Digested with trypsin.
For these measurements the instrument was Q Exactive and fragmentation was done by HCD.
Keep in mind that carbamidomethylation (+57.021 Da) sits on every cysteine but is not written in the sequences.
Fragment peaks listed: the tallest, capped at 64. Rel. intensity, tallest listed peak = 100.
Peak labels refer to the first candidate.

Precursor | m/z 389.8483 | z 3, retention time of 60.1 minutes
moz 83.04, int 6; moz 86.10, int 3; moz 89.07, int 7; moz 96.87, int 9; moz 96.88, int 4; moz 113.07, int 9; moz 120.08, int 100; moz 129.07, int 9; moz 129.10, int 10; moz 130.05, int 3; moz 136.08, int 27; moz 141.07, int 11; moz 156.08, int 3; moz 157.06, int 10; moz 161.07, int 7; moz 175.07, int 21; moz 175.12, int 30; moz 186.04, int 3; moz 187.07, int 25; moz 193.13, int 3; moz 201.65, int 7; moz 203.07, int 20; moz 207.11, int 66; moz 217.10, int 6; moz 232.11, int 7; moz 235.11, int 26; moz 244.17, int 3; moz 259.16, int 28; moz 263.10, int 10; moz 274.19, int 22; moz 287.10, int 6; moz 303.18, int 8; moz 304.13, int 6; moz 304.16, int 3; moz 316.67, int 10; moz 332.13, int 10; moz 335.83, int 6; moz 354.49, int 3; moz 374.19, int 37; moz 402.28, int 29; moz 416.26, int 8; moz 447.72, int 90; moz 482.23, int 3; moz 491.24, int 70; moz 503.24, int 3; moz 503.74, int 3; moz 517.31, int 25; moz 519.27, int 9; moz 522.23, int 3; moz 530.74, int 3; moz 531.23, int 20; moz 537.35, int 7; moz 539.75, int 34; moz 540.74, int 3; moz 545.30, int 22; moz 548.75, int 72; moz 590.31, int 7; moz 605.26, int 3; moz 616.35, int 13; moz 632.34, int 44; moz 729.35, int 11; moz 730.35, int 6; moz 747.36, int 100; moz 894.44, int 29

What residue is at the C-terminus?
R = arginine.

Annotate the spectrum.
y1 +R at 175.12 | y2 +V at 274.19 | y3 +K at 402.28 | y3 2+ at 201.65 | y4 +D at 517.31 | y4 2+ at 259.16 | y5 +D at 632.34 | y5 2+ at 316.67 | y6 +D at 747.36 | y6 2+ at 374.19 | y7 +F at 894.44 | y7 2+ at 447.72 | y8 2+ +S at 491.24 | y9 2+ +N(deam) at 548.75 | b2 +AN(deam) at 187.07 | y3-NH3 2+ at 193.13 | y6-H2O at 729.35 | y8-H2O 2+ at 482.23 | y9-H2O 2+ at 539.75 | N(deam)S-CO internal at 175.07 | N(deam)S internal at 203.07 | SF-CO internal at 207.11 | SF-H2O internal at 217.10 | SF internal at 235.11 | FD internal at 263.10 | imm(F) at 120.08

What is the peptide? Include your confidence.
AN(deam)SFDDDKVR, probability 99%

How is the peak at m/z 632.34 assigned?
m/z 632.34 represents y5, namely the last 5 residues (DDKVR), charge 1+.

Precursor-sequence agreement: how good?
That is an error of +2.3 ppm, since the calculated m/z is 389.8474.

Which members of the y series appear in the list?
y1, y2, y3, y4, y5, y6, y7, y8 and y9.

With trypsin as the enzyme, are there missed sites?
Missed sites: 1, after K8.